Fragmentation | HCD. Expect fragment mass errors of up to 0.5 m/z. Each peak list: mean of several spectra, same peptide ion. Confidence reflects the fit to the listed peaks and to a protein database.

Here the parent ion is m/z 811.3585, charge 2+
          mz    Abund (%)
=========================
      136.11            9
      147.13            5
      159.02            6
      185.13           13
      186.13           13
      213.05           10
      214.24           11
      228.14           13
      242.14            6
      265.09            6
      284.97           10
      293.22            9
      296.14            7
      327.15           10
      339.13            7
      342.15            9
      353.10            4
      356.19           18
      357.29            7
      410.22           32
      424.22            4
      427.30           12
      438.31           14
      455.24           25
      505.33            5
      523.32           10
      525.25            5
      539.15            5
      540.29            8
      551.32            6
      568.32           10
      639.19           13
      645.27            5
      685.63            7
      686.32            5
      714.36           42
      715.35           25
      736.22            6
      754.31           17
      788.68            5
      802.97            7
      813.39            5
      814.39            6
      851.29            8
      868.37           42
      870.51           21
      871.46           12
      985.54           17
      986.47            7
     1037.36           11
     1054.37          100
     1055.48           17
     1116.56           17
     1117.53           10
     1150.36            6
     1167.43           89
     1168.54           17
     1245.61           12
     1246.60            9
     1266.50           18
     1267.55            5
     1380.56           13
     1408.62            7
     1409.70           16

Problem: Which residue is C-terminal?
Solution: K (lysine).

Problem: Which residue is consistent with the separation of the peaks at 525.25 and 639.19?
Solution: The spacing of 113.94 matches asparagine (N), whose residue mass is 114.04.

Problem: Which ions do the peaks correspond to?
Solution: y1 +K (147.13); y2 +C[+45.9877] (296.14); y3 +G (353.10); y4 +G (410.22); y5 +D (525.25); y6 +N (639.19); y8 +ND (868.37); y9 +W (1054.37); y10 +L (1167.43); y11 +V (1266.50); y12 +N (1380.56); b3 +AGI (242.14); b4 +N (356.19); b5 +V (455.24); b6 +L (568.32); y7-H2O (736.22); y8-NH3 (851.29); y9-NH3 (1037.36); y10-NH3 (1150.36); b4-NH3 (339.13); b5-NH3 (438.31); b6-NH3 (551.32); a3 (214.24); a5 (427.30); a6 (540.29); y7 or b7 (754.31); W immonium (159.02); y9 iso1 (1055.48); y10 iso1 (1168.54); y11 iso1 (1267.55)

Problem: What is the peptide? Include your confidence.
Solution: AGINVLWNDNDGGC[+45.9877]K, 99%

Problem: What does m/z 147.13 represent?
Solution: The annotation at m/z 147.13 is y1, which stands for the last residue (K), charge 1+.

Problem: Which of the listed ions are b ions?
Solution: b3, b4, b5 and b6.